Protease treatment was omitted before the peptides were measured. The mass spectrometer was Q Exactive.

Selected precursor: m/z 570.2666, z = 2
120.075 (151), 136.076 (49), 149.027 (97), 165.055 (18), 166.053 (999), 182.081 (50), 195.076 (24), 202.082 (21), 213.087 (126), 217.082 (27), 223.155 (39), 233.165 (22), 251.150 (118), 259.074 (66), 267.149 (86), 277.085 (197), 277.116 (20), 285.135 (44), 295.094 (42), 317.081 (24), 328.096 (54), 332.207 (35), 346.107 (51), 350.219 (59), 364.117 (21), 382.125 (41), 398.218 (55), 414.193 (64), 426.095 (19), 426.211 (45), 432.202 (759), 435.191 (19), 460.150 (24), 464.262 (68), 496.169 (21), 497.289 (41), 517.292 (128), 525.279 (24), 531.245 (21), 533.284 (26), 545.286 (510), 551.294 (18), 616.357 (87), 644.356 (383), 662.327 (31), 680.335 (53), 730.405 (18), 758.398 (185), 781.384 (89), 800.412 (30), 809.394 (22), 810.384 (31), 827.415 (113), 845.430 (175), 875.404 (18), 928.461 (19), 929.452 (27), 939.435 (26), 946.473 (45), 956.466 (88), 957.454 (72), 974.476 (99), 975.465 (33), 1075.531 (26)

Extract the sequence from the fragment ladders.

The precursor sits at m/z 570.2666 with charge 2+, so the neutral mass is 1138.519 Da.

The y-ion series, read from the C-terminus, with a start of 19.018 (water plus a proton):
y1 166.053: +147.035 = M(+15.99)
y2 295.094: +129.041 = E
y3 382.125: +87.031 = S
y4 496.169: +114.044 = N
Last y ion to MH+: 643.36 = a gap (residues unknown)

With a proton (1.007) as the starting point, the b ladder from the N-terminus reads:
b 432.202: +431.195 = a gap (residues unknown)
b 545.286: +113.084 = L/I
b 644.356: +99.070 = V
b 758.398: +114.042 = N
b 845.430: +87.032 = S
b 974.476: +129.046 = E
MH+ minus water minus the last b ion: 147.04 = M(+15.99)

From these steps alone: (431.195 Da)LVNSEM[+15.9949]. L stands for leucine or isoleucine, which have the same mass.

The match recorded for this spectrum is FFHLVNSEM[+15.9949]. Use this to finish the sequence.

- FFH: calculated 431.196, observed 431.195
Total: 1138.512 Da calculated, 1138.519 Da from the precursor.

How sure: confident, 99%
Identified fragments:
  166.053 y1
  202.082 int(NS)
  217.082 int(SE)
  223.155 int(HL-CO)
  251.150 int(HL)
  267.149 a2
  277.085 y2-H2O
  285.135 int(FH)
  295.094 y2
  350.219 int(HLV)
  364.117 y3-H2O
  382.125 y3
  398.218 int(FHL)
  414.193 b3-H2O
  432.202 b3
  464.262 int(HLVN)
  496.169 y4
  497.289 int(FHLV)
  517.292 a4
  545.286 b4
  616.357 a5
  644.356 b5
  730.405 a6
  758.398 b6
  781.384 y7-CH4SO
  827.415 b7-H2O
  845.430 b7
  946.473 a8
  956.466 b8-H2O
  957.454 b8-NH3
  974.476 b8